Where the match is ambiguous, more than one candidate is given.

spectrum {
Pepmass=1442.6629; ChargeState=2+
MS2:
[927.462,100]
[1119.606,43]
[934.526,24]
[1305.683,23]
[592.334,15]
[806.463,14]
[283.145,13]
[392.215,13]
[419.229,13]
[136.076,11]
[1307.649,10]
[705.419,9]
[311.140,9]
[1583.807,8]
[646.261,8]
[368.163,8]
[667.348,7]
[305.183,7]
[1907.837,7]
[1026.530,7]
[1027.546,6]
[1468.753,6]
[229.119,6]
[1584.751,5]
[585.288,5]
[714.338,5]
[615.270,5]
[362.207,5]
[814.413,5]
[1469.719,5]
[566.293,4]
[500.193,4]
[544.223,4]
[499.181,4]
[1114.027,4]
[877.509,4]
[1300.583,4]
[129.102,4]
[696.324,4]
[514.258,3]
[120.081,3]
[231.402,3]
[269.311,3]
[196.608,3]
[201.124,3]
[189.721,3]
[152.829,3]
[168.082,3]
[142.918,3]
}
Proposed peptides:
1. VEAEDLGVYFC(cam)SQVTHVPWTFGGGTK (strong)
Chemical formula: C131H190N32O40S; Theoretical neutral mass: 2883.3538 Da; Precursor error: -14.7 ppm; Explained intensity: 18%; Backbone bonds with an ion: 8 of 25; Precursor neutral mass: 2883.311 Da; Order taken from the database: V1-E2, A3-D5, L6-G7, V8-W19, G24-K26
Fragment annotation:
419.229 y5
136.076 Imm-Y
1583.807 y15-18
667.348 y7
305.183 y3
229.119 b2
714.338 b7
362.207 y4
566.293 y6
544.223 b5
129.102 y1-18
696.324 b7-18
120.081 Imm-F
201.124 a2

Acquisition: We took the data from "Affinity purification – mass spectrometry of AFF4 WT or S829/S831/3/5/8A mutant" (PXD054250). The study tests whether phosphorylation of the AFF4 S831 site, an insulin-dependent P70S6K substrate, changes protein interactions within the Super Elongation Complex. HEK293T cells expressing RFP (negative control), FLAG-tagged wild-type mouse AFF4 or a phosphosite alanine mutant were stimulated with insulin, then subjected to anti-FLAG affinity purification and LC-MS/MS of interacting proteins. Recorded for this sample: organism: Homo sapiens; strain: HEK293T; material: cells; treatment: insulin; dose: 100 nM; time: 30 min; extract: anti-FLAG immunoprecipitation. Peptides were produced with trypsin as the protease. Which instrument? Orbitrap Fusion Lumos. Multiply charged fragments may be listed at their singly charged m/z, since the data were charge-deconvoluted.